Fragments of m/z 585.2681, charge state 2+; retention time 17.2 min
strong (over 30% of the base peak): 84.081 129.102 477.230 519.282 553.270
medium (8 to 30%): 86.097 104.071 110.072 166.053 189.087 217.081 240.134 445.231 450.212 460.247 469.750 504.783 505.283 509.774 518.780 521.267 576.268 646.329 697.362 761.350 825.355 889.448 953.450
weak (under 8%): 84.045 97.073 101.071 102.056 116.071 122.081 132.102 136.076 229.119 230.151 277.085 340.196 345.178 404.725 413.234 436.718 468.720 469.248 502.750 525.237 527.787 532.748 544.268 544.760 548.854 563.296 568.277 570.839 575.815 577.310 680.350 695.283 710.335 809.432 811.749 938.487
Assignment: SEKMLGSRDM[Oxidation] - moderate, 80% or SEKM[Oxidation]LGSRDM - very weak, 5%
The fragments leave the site open.
From protein: Fibrocystin (PKHD1, P08F94)
Identified fragments (top candidate): E-H2O immonium (84.045), K-NH3 immonium (84.081), L/I immonium (86.097), E immonium (102.056), y1 (166.053), a2 (189.087), b2 (217.081), b3 (345.178), b8-NH3(2+) (436.718), b8(2+) (445.231), y8-NH3(2+) (468.720), y8(2+) (477.230), b9(2+) (502.750), y9-H2O(2+) (532.748), precursor-CH4SO(2+) (553.270), precursor-H2O(2+) (576.268), b6 (646.329), y7 (825.355), b8 (889.448), y8 (953.450)

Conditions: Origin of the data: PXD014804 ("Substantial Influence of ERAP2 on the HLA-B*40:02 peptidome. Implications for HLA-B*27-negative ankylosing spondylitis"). This one is from Homo sapiens. Experimental condition: strain: HMy2.C1R transfected with HLA-B*40:02; material: B lymphoblastoid cells; extract: HLA class I-bound peptides (W6/32 immunoaffinity, acid elution). Proteolytic digestion was not part of the sample preparation. Fragmentation: HCD; instrument: Q Exactive.